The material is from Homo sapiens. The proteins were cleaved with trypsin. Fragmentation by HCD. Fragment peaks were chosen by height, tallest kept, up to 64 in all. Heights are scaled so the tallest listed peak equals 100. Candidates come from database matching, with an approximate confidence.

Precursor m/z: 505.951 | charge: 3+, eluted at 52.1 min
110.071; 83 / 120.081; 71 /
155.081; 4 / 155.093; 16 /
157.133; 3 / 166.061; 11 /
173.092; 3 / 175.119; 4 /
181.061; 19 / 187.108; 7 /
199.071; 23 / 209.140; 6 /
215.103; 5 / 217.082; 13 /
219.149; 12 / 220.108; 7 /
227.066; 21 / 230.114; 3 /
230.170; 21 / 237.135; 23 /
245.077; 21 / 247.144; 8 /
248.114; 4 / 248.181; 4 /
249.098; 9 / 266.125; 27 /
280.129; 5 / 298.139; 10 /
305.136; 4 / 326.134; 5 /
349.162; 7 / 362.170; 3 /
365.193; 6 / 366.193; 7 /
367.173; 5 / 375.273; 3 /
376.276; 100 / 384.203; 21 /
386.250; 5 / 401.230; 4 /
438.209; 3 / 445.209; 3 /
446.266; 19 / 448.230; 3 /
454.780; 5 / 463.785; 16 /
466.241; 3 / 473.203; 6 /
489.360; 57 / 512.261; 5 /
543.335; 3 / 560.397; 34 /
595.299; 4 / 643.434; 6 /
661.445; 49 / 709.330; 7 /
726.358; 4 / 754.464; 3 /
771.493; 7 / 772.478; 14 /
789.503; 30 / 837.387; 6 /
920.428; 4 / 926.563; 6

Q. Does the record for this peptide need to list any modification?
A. Yes, the peptide is modified: a TMT 6/10/11-plex tag on K11.

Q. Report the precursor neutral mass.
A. Applying (m/z − 1.00728) × 3 yields 1514.831 Da.

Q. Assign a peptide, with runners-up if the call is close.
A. EDVFVHQTAIK(+229.16) - 99%

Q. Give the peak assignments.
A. Imm-H at 110.07 | Imm-F at 120.08 | TA-H2O internal at 155.08 | TA internal at 173.09 | DV-CO internal at 187.11 | VH-CO internal at 209.14 | DV internal at 215.10 | a2+ at 217.08 | VF-CO internal at 219.15 | b2-H2O+ at 227.07 | QT internal at 230.11 | cleaved tag at 230.17 | VH internal at 237.14 | b2+ at 245.08 | VF internal at 247.14 | HQ internal at 266.13 | b3-H2O+ at 326.13 | HQT-H2O internal at 349.16 | DVF internal at 362.17 | VHQ internal at 365.19 | HQT internal at 367.17 | y1+ at 376.28 | FVH internal at 384.20 | y5-H2O++ at 386.25 | HQTA internal at 438.21 | y6-H2O++ at 454.78 | y6++ at 463.79 | VHQT internal at 466.24 | b4-H2O+ at 473.20 | y2+ at 489.36 | FVHQ internal at 512.26 | y3+ at 560.40 | y4-H2O+ at 643.43 | y4+ at 661.45 | b6-H2O+ at 709.33 | y5-H2O+ at 771.49 | y5-NH3+ at 772.48 | y5+ at 789.50 | b7-H2O+ at 837.39 | y6+ at 926.56

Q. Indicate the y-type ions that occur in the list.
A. y1, y2, y3, y4, y5 and y6.

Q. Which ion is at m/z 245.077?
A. The ion b2+ accounts for m/z 245.077: the first 2 residues (ED), charge 1+.